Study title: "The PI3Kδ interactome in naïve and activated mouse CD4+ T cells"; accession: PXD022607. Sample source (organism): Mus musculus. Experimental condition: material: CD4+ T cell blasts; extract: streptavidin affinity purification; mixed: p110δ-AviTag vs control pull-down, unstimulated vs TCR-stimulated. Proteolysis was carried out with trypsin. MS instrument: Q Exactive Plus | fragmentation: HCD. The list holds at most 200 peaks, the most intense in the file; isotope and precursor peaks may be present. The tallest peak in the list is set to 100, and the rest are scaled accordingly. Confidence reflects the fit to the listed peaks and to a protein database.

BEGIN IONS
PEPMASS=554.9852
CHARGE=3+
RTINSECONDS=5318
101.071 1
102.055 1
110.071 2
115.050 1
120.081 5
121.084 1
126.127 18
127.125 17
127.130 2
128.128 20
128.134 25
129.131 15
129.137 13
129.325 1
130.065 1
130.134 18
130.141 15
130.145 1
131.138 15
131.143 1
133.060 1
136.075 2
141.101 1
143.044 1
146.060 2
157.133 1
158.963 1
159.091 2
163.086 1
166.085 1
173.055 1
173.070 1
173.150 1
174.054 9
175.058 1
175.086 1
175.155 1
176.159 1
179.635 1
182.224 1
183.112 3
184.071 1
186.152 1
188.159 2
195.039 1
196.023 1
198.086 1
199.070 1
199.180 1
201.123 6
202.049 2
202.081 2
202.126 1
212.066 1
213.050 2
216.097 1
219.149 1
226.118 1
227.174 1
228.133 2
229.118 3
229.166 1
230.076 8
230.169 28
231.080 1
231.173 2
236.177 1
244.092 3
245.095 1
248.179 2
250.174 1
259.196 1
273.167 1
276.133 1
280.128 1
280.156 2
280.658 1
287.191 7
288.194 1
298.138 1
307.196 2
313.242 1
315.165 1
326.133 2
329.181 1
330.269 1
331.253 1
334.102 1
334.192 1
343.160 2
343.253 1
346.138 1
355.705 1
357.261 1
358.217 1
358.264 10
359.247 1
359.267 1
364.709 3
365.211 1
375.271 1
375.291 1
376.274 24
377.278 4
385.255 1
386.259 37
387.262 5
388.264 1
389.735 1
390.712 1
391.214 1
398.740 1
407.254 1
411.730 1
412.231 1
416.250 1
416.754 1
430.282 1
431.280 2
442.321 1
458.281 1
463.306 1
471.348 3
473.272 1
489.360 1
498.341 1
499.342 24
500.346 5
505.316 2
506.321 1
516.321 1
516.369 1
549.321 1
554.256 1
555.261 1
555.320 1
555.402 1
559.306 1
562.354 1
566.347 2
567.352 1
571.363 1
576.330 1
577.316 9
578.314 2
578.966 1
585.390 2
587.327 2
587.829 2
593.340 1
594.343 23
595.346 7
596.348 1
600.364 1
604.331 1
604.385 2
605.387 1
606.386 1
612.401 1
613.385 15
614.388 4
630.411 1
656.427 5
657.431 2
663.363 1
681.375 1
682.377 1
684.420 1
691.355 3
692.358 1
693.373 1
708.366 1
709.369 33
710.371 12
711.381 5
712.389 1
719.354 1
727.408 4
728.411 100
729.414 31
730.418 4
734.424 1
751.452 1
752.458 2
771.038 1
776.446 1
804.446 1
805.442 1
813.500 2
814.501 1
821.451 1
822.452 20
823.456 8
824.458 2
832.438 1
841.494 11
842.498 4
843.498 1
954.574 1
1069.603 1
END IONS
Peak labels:
- y1, 376.274
- y2, 594.343
- y3, 709.369
- y4, 822.452
- y4^2+, 411.730
- b1, 287.191
- b2, 386.259
- b3, 499.342
- b4, 613.385
- b5, 728.411
- b6, 841.494
- b7, 954.574
- b8, 1069.603
- y1-17, 359.247
- y2-18, 576.330
- y2-17, 577.316
- y3-18, 691.355
- y4-18, 804.446
- a1, 259.196
- a2, 358.264
- a3, 471.348
- a4, 585.390
- a6, 813.500
- IL-28 internal, 199.180
- DI-28 internal, 201.123
- ND-28 internal, 202.081
- IL internal, 227.174
- IN internal, 228.133
- DI internal, 229.118
- ND internal, 230.076
- DW(diox) internal, 334.102
- IND internal, 343.160
- imm W, 159.091
- whole tag, 230.169
- reporter ion, 126.127
- reporter ion, 127.125
- reporter ion, 127.130
- reporter ion, 128.128
- reporter ion, 128.134
- reporter ion, 129.131
- reporter ion, 129.137
- reporter ion, 130.134
- reporter ion, 130.141
- reporter ion, 130.145
- reporter ion, 131.138
- reporter ion, 131.143
- DI-28 internal iso1, 202.126
- ND internal iso1, 231.080
- whole tag iso1, 231.173
- b1 iso1, 288.194
- a2 iso1, 359.267
- y1 iso1, 377.278
- b2 iso1, 387.262
- b2 iso2, 388.264
- y4^2+ iso1, 412.231
- b3 iso1, 500.346
- y2-17 iso1, 578.314
- y2 iso1, 595.346
- y2 iso2, 596.348
- b4 iso1, 614.388
- y3-18 iso1, 692.358
- y3 iso1, 710.371
- y3 iso2, 711.381
- y3 iso3, 712.389
- b5 iso1, 729.414
- b5 iso2, 730.418
- y4-18 iso1, 805.442
- a6 iso1, 814.501
- y4 iso1, 823.456
- y4 iso2, 824.458
- b6 iso1, 842.498
- b6 iso2, 843.498
Candidate peptides:
  (tmt)-GVINDILDW(diox)K(tmt) (high, 90%)
Formula: C70[13C]8H125N15[15N]2O22; Matched intensity: 83%; Bond coverage: 9 of 9; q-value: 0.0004; Observed mass: 1661.934 Da; Residues the ladder does not order: none